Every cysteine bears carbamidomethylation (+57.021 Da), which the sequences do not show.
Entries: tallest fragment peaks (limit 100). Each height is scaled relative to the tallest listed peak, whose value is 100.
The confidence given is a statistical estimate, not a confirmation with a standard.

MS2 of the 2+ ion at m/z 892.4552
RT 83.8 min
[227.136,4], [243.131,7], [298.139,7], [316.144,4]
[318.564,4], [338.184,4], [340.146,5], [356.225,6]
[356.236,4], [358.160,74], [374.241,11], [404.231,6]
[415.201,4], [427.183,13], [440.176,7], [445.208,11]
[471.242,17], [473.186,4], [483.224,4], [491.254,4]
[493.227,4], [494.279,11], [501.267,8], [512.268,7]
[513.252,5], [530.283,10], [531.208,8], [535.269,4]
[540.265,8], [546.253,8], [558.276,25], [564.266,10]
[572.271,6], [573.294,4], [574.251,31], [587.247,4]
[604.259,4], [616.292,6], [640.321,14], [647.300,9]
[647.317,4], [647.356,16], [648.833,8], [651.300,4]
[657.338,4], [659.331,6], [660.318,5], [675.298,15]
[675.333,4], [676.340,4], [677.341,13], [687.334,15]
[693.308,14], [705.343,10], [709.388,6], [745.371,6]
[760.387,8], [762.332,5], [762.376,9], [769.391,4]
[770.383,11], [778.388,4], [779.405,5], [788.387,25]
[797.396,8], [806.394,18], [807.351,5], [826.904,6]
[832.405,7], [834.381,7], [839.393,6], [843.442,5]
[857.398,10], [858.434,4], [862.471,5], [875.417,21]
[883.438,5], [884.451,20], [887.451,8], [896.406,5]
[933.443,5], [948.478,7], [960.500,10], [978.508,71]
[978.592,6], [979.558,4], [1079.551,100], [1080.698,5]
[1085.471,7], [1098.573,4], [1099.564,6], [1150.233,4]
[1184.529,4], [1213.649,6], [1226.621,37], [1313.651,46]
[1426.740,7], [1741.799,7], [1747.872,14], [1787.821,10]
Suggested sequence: IEDLSFTSPFCLQVK, 0.65; alternatively LEDLSFTSPFCLQVK, 0.30
The I/L forms fit the peaks equally well.
Observed mass: 1782.896 Da
Fragment matches (top candidate): 1079.551: y9 | 358.160: b3 | 978.508: y8 | 1313.651: y11 | 1226.621: y10 | 788.387: b7-H2O | 558.276: b5 | 875.417: b8-H2O | 806.394: b7 | 471.242: b4 | 647.356: y5 | 687.334: b6-H2O | 374.241: y3 | 530.283: a5 | 705.343: b6 | 960.500: y8-H2O | 762.376: y13-H2O(2+) | 540.265: b5-H2O | 243.131: b2 | 1426.740: y12 | 826.904: y14-H2O(2+) | 745.371: internal PFCLQV | 340.146: b3-H2O | 883.438: precursor-H2O(2+) | 657.338: y11(2+)

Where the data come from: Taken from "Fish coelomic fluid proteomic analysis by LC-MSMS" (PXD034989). Enzyme: trypsin. Instrument = timsTOF Pro.